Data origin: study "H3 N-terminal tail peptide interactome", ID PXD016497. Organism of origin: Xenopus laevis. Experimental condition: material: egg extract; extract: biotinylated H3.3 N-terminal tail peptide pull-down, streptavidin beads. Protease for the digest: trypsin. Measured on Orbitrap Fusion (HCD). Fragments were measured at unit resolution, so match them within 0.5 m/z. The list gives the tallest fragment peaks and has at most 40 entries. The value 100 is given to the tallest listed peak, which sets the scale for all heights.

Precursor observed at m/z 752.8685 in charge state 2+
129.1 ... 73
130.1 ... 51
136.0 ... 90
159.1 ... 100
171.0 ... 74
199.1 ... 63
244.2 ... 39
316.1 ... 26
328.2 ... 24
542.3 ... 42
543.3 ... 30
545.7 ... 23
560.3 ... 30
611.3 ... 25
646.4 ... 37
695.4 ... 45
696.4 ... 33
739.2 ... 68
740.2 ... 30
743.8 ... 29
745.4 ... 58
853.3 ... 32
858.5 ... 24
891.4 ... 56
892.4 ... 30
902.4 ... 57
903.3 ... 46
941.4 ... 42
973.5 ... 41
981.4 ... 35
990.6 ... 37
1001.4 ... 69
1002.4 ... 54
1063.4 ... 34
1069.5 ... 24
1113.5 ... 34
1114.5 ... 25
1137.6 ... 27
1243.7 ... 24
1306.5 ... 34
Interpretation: VVEGM(+15.99)DIVENLDR [confident]
Modifications: oxidation on M5 | Chemical formula: C62H105N17O24S | Precursor mass error: -1.0 ppm | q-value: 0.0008 | Neutral mass: 1503.722 Da | Stretches of unproven order: G4-M5, E9-R13
Fragment ions:
129.1 ... 73 = n/a
130.1 ... 51 = n/a
136.0 ... 90 = n/a
159.1 ... 100 = n/a
171.0 ... 74 = a2
199.1 ... 63 = b2
244.2 ... 39 = n/a
316.1 ... 26 = n/a
328.2 ... 24 = b3
542.3 ... 42 = n/a
543.3 ... 30 = n/a
545.7 ... 23 = n/a
560.3 ... 30 = n/a
611.3 ... 25 = n/a
646.4 ... 37 = y5
695.4 ... 45 = n/a
696.4 ... 33 = n/a
739.2 ... 68 = n/a
740.2 ... 30 = n/a
743.8 ... 29 = prec-H2O 2+
745.4 ... 58 = y6
853.3 ... 32 = n/a
858.5 ... 24 = y7
891.4 ... 56 = n/a
892.4 ... 30 = n/a
902.4 ... 57 = n/a
903.3 ... 46 = n/a
941.4 ... 42 = n/a
973.5 ... 41 = y8
981.4 ... 35 = n/a
990.6 ... 37 = n/a
1001.4 ... 69 = n/a
1002.4 ... 54 = n/a
1063.4 ... 34 = n/a
1069.5 ... 24 = n/a
1113.5 ... 34 = n/a
1114.5 ... 25 = n/a
1137.6 ... 27 = n/a
1243.7 ... 24 = n/a
1306.5 ... 34 = y11